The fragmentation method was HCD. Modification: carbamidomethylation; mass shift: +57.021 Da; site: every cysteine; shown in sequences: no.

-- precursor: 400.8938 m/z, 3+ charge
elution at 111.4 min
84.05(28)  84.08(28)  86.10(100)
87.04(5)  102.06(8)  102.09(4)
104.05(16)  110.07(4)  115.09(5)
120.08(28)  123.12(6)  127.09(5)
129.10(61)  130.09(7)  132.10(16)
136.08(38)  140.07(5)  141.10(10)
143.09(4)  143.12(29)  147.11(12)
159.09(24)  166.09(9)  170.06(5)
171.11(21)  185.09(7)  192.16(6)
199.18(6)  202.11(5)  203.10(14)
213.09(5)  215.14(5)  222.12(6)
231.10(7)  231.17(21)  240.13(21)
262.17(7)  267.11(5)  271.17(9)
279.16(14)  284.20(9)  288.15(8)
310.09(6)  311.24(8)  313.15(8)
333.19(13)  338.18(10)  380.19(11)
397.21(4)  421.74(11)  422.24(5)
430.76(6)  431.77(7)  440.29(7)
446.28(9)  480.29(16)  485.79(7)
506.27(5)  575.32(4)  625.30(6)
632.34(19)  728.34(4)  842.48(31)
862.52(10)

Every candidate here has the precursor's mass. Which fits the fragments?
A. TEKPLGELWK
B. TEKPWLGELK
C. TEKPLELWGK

A, i.e. TEKPLGELWK. Series b and y, matched ions: 9 for A, 5 for B and 6 for C.

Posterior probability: 0.99
Fragment assignments: 147.11 = y1; 333.19 = y2; 446.28 = y3; 575.32 = y4; 632.34 = y5; 842.48 = y7; 421.74 = y7^2+; 485.79 = y8^2+; 231.10 = b2; 129.10 = y1-H2O; 130.09 = y1-NH3; 279.16 = y4-H2O^2+; 213.09 = b2-H2O; 203.10 = a2; 397.21 = int. PLGE; 84.05 = imm(E-H2O); 84.08 = imm(K-NH3); 86.10 = imm(L/I); 102.06 = imm(E); 159.09 = imm(W)